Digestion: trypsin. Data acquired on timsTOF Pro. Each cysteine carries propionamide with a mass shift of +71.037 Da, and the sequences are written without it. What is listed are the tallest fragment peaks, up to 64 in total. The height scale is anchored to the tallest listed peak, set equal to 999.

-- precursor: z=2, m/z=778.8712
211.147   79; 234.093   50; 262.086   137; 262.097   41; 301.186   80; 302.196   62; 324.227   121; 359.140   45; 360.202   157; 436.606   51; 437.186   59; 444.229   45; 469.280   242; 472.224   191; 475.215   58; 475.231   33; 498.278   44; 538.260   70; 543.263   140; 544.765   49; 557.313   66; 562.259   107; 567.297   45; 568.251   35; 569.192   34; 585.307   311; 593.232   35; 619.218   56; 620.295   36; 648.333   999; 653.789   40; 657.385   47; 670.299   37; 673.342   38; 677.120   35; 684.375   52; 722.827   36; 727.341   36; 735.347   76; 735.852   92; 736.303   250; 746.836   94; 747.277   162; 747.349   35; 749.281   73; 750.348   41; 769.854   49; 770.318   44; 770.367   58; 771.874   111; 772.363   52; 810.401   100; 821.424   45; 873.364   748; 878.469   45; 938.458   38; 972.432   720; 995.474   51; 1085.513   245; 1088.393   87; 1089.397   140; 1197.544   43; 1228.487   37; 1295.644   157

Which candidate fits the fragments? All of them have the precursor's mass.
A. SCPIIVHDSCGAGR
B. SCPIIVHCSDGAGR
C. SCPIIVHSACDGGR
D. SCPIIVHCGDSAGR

B, sequence SCPIIVHCSDGAGR. b and y ions with a match: 17 for A, 20 for B, 15 for C and 17 for D.

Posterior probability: 0.99
Fragment assignments:
y12^2: 648.333
y8: 873.364
y9: 972.432
b5: 585.307
y7: 736.303
y10: 1085.513
b4: 472.224
y12: 1295.644
y4: 360.202
y10^2: 543.263
b2: 262.086
int(PII): 324.227
y6: 562.259
y13^2 isotope: 735.852
y13^2: 735.347
a5: 557.313
y8^2: 437.186
precursor-17^2: 770.367
b6: 684.375
b8: 995.474
a2: 234.093
precursor-18^2: 769.854
b3: 359.140
a4: 444.229
b7: 821.424
b5-18: 567.297
int(CPII): 498.278
b10: 1197.544
y5: 475.231